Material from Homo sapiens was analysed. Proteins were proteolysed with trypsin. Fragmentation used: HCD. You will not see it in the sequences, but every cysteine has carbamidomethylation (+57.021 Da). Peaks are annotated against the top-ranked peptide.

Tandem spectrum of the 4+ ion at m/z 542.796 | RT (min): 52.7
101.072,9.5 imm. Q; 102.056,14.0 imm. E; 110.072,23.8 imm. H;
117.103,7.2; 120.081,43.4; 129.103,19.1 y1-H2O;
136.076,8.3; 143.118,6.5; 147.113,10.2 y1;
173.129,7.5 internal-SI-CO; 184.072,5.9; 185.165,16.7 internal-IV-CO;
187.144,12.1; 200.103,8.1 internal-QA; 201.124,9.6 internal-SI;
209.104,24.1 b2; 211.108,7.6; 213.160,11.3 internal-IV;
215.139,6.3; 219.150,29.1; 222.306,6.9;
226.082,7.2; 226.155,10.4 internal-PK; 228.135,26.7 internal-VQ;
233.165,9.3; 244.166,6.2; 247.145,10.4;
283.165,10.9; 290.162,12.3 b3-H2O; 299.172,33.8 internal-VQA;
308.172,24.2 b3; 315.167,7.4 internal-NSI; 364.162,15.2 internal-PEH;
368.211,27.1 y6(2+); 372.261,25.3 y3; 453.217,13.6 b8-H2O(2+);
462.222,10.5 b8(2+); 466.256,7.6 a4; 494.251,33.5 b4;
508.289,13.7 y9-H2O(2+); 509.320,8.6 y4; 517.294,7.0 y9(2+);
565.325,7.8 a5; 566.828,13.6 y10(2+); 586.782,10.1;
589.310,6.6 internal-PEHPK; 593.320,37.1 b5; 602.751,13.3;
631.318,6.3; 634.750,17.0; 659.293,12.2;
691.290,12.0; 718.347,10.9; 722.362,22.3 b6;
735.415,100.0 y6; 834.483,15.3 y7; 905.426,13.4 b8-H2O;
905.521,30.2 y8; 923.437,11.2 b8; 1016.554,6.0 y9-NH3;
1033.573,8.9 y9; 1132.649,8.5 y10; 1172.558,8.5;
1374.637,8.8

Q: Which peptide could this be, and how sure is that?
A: HAVWVENSIVQAVPEHPKK (98%)

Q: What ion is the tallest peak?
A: m/z 735.415 represents y6, namely the last 6 residues (PEHPKK), charge 1+.

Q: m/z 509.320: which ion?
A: The peak at m/z 509.320 comes from y4, that is, the last 4 residues (HPKK), charge 1+.

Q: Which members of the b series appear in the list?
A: b2, b3, b4, b5, b6 and b8.